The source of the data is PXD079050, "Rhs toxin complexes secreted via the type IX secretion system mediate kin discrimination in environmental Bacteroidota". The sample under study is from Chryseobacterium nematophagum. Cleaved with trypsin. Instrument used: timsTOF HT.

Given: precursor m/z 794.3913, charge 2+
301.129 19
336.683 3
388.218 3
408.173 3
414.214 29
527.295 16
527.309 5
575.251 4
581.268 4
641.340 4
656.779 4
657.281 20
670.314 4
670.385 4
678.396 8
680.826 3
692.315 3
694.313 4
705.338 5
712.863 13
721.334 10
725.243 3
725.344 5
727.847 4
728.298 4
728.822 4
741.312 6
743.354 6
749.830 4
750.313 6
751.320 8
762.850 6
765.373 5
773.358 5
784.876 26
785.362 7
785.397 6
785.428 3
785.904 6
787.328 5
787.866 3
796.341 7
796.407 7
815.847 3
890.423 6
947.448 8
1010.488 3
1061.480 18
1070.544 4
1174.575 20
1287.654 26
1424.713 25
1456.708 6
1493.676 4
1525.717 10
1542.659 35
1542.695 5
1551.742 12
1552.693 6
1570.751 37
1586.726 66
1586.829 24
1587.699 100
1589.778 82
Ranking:
* YHLINGNASNLDEK (99%)
Precursor error: -0.5 ppm
Matched intensity: 26%
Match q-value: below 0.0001
Observed mass: 1586.768 Da
Order not shown by the fragments: N7-A8, S9-E13
Fragment matches: [(705.338, "y6+"), (890.423, "y8+"), (947.448, "y9+"), (1061.480, "y10+"), (1174.575, "y11+"), (1287.654, "y12+"), (1424.713, "y13+"), (712.863, "y13++"), (301.129, "b2+"), (414.214, "b3+"), (527.295, "b4+"), (641.340, "b5+"), (721.334, "b13++"), (785.397, "parent-H2O++"), (785.904, "parent-H2O++ isotope")]